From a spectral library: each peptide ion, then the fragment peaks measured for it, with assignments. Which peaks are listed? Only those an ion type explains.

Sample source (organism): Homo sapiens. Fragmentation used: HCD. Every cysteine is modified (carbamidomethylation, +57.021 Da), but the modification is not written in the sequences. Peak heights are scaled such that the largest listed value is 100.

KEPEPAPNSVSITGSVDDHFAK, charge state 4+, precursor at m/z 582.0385
- 129.1021[17] y1-H2O+
- 187.1437[18] internal IT-CO
- 201.1231[16] y2-NH3+
- 212.1023[27] internal PN
- 215.1384[16] internal IT
- 218.1493[10] y2+
- 227.1015[20] internal EP
- 240.1342[16] b2-H2O+
- 258.1443[12] b2+
- 281.1242[17] internal PNS-H2O
- 291.1480[17] b5++
- 299.1333[18] internal PNS
- 302.1704[8] internal SIT
- 365.2161[11] y3+
- 380.1916[12] internal PAPN
- 395.1905[23] internal PEPA
- 467.2254[14] b9-NH3++
- 484.2388[100] b4+
- 488.2270[11] y9++
- 502.2798[17] y4+
- 529.7462[12] y10-H2O++
- 538.7523[51] y10++
- 558.6063[26] y16+++
- 595.2916[11] y11++
- 617.3033[17] y5+
- 635.3030[9] b6-NH3+
- 638.8104[35] y12++
- 652.3288[84] b6+
- 732.3264[38] y6+
- 828.8968[10] y16-NH3++
- 831.3997[18] y7+
- 837.4022[23] y16++
- 863.4219[11] b8+
- 918.4257[11] y8+
- 932.4435[16] b9-H2O+
- 950.4624[15] b9+
- 975.4539[55] y9+
- 1076.4949[62] y10+
- 1276.5979[18] y12+
Reliability: firm, 99%

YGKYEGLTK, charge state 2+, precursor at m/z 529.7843
- 129.1032[85] y1-H2O+
- 130.0874[17] y1-NH3+
- 136.0766[100] immonium Y
- 147.1137[23] y1+
- 186.1249[25] internal GK
- 187.1451[4] internal LT-CO
- 215.1397[4] internal LT
- 221.0926[6] b2+
- 230.1516[9] y2-H2O+
- 248.1622[24] y2+
- 293.1152[3] internal YE
- 349.1926[9] b3+
- 350.1383[5] internal YEG
- 411.2286[5] y7-NH3++
- 418.2684[16] y4+
- 419.7391[29] y7++
- 439.2436[3] y8-H2O++
- 448.2514[35] y8++
- 463.2243[3] internal YEGL
- 512.2540[23] b4+
- 520.7767[5] precursor-H2O++
- 547.3146[20] y5+
- 692.3642[6] y6-H2O+
- 710.3757[78] y6+
- 811.4014[10] b7+
- 838.4707[16] y7+
- 877.4789[4] y8-H2O+
- 895.4910[34] y8+
Reliability: firm, 99%